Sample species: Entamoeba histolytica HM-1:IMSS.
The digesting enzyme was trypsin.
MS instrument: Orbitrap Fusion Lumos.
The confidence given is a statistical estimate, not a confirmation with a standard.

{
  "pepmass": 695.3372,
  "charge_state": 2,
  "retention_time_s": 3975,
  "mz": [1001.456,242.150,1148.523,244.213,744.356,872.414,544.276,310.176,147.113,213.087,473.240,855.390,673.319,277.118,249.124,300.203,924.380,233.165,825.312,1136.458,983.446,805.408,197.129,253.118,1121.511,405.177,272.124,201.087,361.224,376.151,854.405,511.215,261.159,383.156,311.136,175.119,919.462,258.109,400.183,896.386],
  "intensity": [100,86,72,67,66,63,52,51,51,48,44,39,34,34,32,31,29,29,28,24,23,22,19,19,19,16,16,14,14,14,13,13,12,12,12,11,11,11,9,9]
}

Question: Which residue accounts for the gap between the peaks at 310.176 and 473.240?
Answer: The step is 163.064; tyrosine (Y) has residue mass 163.063 and matches it.

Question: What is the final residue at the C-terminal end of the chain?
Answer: It is lysine (K).

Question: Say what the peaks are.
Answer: 1001.456: y8 | 242.150: b3 | 1148.523: y9 | 744.356: y6 | 872.414: y7 | 544.276: y4 | 310.176: y2 | 147.113: y1 | 473.240: y3 | 855.390: y7-NH3 | 673.319: y5 | 277.118: internal FE | 249.124: internal FE-CO | 233.165: internal LF-CO | 983.446: y8-H2O | 405.177: internal FEQ | 272.124: internal AEA | 201.087: internal AE | 854.405: y7-H2O | 261.159: internal LF | 258.109: internal EQ | 400.183: internal QAEA

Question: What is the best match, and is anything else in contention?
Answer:
1) AGLFEQAEAYYK	0.99

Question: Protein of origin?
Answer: Tetratricopeptide repeat protein (EHI_151200, C4LSG4), residues 134 to 145.

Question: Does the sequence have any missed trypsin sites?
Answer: The peptide contains none.

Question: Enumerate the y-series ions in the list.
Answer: y1, y2, y3, y4, y5, y6, y7, y8 and y9.